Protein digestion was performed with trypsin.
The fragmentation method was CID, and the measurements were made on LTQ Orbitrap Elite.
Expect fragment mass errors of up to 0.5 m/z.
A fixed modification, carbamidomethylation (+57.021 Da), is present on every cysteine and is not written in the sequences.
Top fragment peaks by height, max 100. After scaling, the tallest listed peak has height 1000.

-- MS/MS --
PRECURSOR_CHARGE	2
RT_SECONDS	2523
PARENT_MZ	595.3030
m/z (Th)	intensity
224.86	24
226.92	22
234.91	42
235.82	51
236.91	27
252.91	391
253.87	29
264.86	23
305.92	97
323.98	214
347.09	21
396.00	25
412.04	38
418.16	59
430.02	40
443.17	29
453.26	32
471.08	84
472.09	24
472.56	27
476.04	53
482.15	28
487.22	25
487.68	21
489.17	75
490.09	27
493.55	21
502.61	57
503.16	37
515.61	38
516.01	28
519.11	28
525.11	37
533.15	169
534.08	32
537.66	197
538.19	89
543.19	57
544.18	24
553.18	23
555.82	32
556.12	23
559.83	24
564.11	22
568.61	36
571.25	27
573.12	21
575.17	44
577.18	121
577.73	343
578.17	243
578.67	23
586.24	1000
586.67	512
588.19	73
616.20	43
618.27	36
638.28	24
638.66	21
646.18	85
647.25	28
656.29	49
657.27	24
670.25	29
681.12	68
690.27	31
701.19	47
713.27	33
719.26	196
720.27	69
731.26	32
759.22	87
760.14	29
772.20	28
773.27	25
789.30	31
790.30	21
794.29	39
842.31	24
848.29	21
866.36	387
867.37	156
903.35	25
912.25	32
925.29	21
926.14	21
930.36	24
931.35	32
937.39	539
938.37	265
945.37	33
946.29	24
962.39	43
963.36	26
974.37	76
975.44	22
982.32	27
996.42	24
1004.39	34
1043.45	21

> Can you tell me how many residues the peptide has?
It contains 11 residues.

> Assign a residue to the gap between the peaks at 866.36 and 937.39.
The difference is 71.03, which corresponds to alanine (A), residue mass 71.04.

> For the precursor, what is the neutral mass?
A neutral mass of 1188.591 Da follows from (m/z − 1.00728) × 2.

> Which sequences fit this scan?
DHAFMVAGTLK 99%

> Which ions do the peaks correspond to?
  586.24 parent-18^2
  937.39 y9
  252.91 b2
  866.36 y8
  938.37 y9+i
  323.98 b3
  537.66 y10^2
  719.26 y7
  867.37 y8+i
  305.92 b3-18
  471.08 b4
  489.17 y5
  588.19 y6
  720.27 y7+i
  418.16 y4
  701.19 b6
  234.91 b2-18
  912.25 b9-18
  443.17 a4
  772.20 b7
  490.09 y5+i
  571.25 y6-17
  930.36 b9
  1043.45 b10

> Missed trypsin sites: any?
No missed sites.